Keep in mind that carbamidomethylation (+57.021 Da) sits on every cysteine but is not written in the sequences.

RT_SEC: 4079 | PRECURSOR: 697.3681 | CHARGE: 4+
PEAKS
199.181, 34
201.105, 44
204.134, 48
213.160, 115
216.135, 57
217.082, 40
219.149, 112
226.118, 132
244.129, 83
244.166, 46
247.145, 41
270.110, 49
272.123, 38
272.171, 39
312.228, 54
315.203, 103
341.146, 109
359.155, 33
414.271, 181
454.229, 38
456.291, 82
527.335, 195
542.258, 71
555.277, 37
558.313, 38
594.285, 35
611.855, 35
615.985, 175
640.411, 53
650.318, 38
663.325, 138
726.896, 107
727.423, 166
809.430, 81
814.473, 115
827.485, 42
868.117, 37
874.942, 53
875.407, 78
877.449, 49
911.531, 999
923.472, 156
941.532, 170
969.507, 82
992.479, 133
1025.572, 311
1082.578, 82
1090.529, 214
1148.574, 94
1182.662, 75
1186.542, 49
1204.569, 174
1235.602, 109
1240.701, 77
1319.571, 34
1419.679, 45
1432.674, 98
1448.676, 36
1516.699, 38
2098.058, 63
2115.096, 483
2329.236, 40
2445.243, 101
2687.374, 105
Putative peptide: VSGVDTIPFRFDPDSKNPSSIAALPR (confident, 99%)
Chemical formula: C124H196N34O39 | Error: +1.2 ppm | Intensity explained: 49% | Backbone bonds with an ion: 13 of 25 | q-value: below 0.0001 | From protein: NAD(P)-binding domain-containing protein (SMACR_05872, A0A8S8ZKC5) | Protein's organism: Sordaria macrospora | Precursor neutral mass: 2785.443 Da | Order not shown by the fragments: S2-G3, V4-D5, T6-I7, P8-D12, P13-D14, S15-K16, A23-L24, P25-R26
Annotated peaks: y2 272.171 | y4 456.291 | y5 527.335 | y6 640.411 | y8 814.473 | y9 911.531 | y10 1025.572 | y12 1240.701 | y14²⁺ 726.896 | y19 2115.096 | y21 2329.236 | y25 2687.374 | b3 244.129 | y12-H2O²⁺ 611.855 | y19-NH3 2098.058 | b3-H2O 226.118 | a3 216.135 | int(DT) 217.082 | int(GVD) 272.123 | int(SGVD) 359.155 | int(PDSKN) 542.258 | int(PFRFD) 663.325

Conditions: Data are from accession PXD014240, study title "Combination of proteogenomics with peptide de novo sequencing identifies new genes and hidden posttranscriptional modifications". Material from Sordaria macrospora was analysed. Conditions of this sample: strain: R19027 (wild type); genotype: wild type; genome: PRJNA391581; material: mycelium; time: 7 days; medium: BMM liquid medium; method: trypsin digestion, pH 8. Cleavage enzyme: trypsin.